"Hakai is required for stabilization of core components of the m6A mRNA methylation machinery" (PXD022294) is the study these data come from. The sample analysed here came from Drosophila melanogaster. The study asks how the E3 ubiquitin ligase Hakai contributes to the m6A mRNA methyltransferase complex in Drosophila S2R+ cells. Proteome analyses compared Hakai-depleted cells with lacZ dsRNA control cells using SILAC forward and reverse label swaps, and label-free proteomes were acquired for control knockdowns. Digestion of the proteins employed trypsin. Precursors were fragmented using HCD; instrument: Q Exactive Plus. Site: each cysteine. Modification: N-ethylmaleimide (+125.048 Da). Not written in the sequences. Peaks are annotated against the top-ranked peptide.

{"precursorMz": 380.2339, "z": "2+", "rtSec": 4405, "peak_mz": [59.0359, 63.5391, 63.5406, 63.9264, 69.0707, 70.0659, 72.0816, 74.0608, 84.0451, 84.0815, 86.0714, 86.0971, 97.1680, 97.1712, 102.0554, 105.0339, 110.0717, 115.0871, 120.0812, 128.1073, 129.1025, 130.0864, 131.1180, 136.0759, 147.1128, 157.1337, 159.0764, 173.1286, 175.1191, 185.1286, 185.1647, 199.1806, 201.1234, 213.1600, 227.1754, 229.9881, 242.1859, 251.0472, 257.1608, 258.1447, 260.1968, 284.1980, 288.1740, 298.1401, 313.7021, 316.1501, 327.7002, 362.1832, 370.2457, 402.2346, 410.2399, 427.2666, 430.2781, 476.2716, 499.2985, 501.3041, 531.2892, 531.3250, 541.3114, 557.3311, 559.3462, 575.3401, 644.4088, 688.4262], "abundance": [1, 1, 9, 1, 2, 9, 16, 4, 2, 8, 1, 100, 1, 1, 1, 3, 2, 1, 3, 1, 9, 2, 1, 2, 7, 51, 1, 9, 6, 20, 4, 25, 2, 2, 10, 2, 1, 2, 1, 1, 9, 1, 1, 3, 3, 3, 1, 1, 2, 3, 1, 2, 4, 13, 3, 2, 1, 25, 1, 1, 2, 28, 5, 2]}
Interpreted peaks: 72.0816 is imm. V, 84.0451 is imm. E-H2O, 84.0815 is imm. K-NH3, 86.0971 is imm. L/I, 102.0554 is imm. E, 129.1025 is y1-H2O, 130.0864 is y1-NH3, 147.1128 is y1, 157.1337 is a2, 185.1286 is b2, 185.1647 is internal LV-CO, 213.1600 is internal LV, 242.1859 is y2-H2O, 260.1968 is y2, 284.1980 is b3, 288.1740 is y5++, 298.1401 is internal VSE-H2O, 316.1501 is internal VSE, 476.2716 is y4, 557.3311 is y5-H2O, 575.3401 is y5, 688.4262 is y6
Proposed peptide: ALVSELK
Conf.: highly likely
Chemical formula: C34H62N8O11
Monoisotopic mass: 758.4538 Da
Precursor mass error: -0.7 ppm
Bonds covered: 5 of 6
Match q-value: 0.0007